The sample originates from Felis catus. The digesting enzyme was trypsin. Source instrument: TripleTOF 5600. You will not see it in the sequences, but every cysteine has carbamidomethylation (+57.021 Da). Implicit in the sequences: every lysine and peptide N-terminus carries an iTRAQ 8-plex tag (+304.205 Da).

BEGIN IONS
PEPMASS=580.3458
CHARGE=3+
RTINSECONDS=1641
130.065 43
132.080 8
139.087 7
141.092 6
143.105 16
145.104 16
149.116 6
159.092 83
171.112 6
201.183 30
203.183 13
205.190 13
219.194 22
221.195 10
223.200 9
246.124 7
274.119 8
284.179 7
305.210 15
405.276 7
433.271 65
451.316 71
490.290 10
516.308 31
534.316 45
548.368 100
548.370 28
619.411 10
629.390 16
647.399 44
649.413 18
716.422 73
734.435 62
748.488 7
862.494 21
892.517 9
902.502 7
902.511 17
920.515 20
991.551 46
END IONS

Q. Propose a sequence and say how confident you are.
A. QTLSWAVTPK, 0.99

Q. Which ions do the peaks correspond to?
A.
y1	451.316
y2	548.370
y3	649.413
y4	748.488
b1	433.271
b2	534.316
b3	647.399
b4	734.435
b5	920.515
b6	991.551
b2-H2O	516.308
b3-H2O	629.390
b4-H2O	716.422
b5-H2O	902.502
a1	405.276
a3	619.411
a5	892.517
internal AV	171.112
internal SW-CO	246.124
internal SW	274.119
immonium W	159.092
whole tag	305.210

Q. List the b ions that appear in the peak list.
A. b1, b2, b3, b4, b5 and b6.

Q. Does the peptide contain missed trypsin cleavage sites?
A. None were missed.

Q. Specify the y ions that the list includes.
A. y1, y2, y3 and y4.